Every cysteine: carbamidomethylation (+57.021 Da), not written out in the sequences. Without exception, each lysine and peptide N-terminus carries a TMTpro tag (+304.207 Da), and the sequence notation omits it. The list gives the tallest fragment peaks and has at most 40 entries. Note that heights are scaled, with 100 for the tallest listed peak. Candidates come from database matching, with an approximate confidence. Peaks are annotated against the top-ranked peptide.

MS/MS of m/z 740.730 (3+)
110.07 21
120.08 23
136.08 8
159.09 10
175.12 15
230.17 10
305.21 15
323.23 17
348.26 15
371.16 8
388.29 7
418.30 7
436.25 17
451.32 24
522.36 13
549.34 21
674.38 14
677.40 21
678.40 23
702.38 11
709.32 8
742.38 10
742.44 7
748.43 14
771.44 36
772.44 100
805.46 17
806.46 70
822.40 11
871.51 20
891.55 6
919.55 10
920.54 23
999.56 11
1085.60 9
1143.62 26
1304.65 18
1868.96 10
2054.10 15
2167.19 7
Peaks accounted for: 771.44 (y7), 549.34 (b2), 677.40 (b3), 436.25 (b1), 805.46 (b5), 175.12 (y1), 305.21 (whole tag), 748.43 (b4), 674.38 (y6), 1085.60 (y10), 371.16 (internal PSGE)
Call: MLQAGLCGSQVPSGEILR (near certain, 99%)
Monoisotopic mass: 2219.1727 Da
Share of listed intensity explained: 26%
Bond coverage: 9 of 17
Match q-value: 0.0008
Observed mass: 2219.168 Da

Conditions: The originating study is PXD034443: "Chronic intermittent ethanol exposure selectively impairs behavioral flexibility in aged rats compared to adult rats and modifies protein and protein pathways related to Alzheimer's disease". The sample derives from Rattus norvegicus. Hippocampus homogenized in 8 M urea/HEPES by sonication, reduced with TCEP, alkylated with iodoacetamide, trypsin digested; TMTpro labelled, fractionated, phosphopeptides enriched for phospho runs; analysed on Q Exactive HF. Sample details: material: hippocampus; time: aged (70 weeks old at start); tmt mix: ethanol gavage and water gavage rats; fraction: 9. Proteins were proteolysed with trypsin. The mass spectrometer was Q Exactive HF.